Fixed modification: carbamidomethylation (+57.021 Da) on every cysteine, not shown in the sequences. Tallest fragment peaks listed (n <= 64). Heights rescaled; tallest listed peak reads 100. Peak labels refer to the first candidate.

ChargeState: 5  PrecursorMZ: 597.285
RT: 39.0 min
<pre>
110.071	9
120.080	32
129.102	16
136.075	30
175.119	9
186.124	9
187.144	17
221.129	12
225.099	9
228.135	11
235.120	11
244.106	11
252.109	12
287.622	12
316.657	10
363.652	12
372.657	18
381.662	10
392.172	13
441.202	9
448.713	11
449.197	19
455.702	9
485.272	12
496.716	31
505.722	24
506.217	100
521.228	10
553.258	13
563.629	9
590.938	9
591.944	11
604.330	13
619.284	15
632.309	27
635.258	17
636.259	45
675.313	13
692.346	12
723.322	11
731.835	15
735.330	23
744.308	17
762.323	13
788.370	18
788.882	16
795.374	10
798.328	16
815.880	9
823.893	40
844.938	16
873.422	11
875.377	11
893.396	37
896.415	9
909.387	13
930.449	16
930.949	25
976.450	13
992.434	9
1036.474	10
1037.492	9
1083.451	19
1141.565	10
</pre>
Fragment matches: 506.217: y5, 823.893: y15++, 120.080: Imm-F, 496.716: b9-H2O++, 136.075: Imm-Y, 930.949: y17++ 13C, 505.722: b9++, 1083.451: y10, 449.197: y4, 372.657: b7-H2O++, 788.370: y14++, 635.258: y6, 744.308: b7-H2O, 930.449: y17++, 798.328: y7, 619.284: b11++, 731.835: y13++, 553.258: b10-H2O++, 909.387: b8, 392.172: y3, 762.323: b7, 252.109: internal NH, 287.622: b5++, 723.322: y13-NH3++, 228.135: internal LN, 873.422: y16++, 244.106: b4++, 235.120: b2, 381.662: b7++, 521.228: internal LDYE, 186.124: internal KG, 992.434: b9-H2O, 110.071: Imm-H, 225.099: y4++, 175.119: y1
What it could be:
  PHHDSSTFTLNVALNHKGLDYEGGGCR (firm, 99%)
PTMs: only the fixed ones; Molecular formula: C127H192N40O42S; Intensity explained: 61%; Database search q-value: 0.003; Source protein: Multifunctional procollagen lysine hydroxylase and glycosyltransferase LH3 (PLOD3, O60568); Measured neutral mass: 2981.389 Da

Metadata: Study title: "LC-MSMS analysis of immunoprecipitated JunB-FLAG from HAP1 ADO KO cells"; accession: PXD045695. Sample origin: Homo sapiens. The study asks whether N-terminal cysteine proteins are acetylated by NatA or oxidised by the oxygen-sensing enzyme ADO. Here, FLAG-tagged JunB was immunoprecipitated from ADO knockout HAP1 cells treated with control siRNA or siRNA against NAA10 or NAA20, with two biological replicates each. The JunB N-terminal acetylation status was then determined by LC-MS/MS. Flag-Trap immunoprecipitation of JUNB-FLAG, on-bead reduction (DTT), alkylation (chloroacetamide), overnight Arg-C digestion, C18 desalting; nanoLC (Ultimate 3000, EASY-spray) coupled to Orbitrap Eclipse, label-free DDA. The sample: strain: HAP1; material: cells; genotype: ADO knockout, transfected with JUNB-FLAG plasmid; health: chronic myelogenous leukemia derived cell line; treatment: non-targeting control siRNA; dose: 25 nM siRNA; medium: IMDM; extract: JUNB-FLAG immunoprecipitation (Flag-Trap), Arg-C digest. Data were collected with HCD fragmentation on Orbitrap Eclipse.